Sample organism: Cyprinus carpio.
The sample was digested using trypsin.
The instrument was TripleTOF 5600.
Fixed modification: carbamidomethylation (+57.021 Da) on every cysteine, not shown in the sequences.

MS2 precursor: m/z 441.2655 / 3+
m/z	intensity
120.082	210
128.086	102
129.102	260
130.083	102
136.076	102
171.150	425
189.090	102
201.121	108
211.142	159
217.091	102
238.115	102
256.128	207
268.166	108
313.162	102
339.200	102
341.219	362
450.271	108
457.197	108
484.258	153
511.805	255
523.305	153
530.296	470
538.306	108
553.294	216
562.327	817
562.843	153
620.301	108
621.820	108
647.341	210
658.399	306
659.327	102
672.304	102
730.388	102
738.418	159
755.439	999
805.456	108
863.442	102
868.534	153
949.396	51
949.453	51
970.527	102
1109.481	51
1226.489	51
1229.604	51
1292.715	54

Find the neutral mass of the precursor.
It is 1320.775 Da, since (m/z − 1.00728) × 3 gives that value.

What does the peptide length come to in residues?
13 amino acid residues.

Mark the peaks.
755.44 y7
562.33 y11^2+
530.30 y5
171.15 a2
658.40 y6
129.10 y1-18
511.81 y10^2+
738.42 y7-17
868.53 y8
201.12 y2-17
268.17 int. GPL
339.20 b4-18

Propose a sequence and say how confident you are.
1. VVTGPLPKPNTAK, probability 99%

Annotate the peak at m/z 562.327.
Peak m/z 562.327 -> y11^2+: the last 11 residues (TGPLPKPNTAK), charge 2+.

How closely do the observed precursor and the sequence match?
The computed m/z is 441.2661; the error is therefore -1.4 ppm.